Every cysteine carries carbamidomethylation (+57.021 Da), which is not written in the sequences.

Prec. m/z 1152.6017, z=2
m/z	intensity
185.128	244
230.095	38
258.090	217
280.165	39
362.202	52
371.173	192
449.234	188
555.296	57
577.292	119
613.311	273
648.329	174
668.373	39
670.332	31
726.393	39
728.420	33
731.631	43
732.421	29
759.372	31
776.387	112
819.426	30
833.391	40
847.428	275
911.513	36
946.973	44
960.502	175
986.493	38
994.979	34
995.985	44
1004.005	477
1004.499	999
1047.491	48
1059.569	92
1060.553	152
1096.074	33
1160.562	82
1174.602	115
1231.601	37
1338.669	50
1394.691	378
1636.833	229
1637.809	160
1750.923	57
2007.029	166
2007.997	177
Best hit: AILPCIK(gg)GYDVIAQAQSGTGK (prob. 0.50); or AIIPCIK(gg)GYDVIAQAQSGTGK (prob. 0.50)
Neutral mass: 2303.189 Da
Ion assignments under the best match:
* 185.128 = b2
* 230.095 = internal PC-CO
* 258.090 = internal PC
* 362.202 = y4
* 371.173 = internal LPC
* 449.234 = y5
* 555.296 = b5
* 577.292 = y6
* 613.311 = internal PCIK(gg)
* 648.329 = y7
* 668.373 = b6
* 670.332 = internal PCIK(gg)G
* 759.372 = y8-NH3
* 776.387 = y8
* 833.391 = internal PCIK(gg)GY
* 847.428 = y9
* 946.973 = y17-NH3^2
* 960.502 = y10
* 994.979 = y18-H2O^2
* 1004.005 = y18^2
* 1004.499 = y18^2 M+1
* 1059.569 = y11
* 1060.553 = y19^2
* 1174.602 = y12
* 1394.691 = y14
* 1636.833 = y15

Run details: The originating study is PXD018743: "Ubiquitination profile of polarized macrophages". The specimen is from Mus musculus. Sample details: material: macrophages; treatment: lipopolysaccharide; extract: K-ε-GG ubiquitin remnant peptide enrichment. The digesting enzyme was trypsin. Peptides were fragmented with HCD and the spectra were recorded on Q Exactive.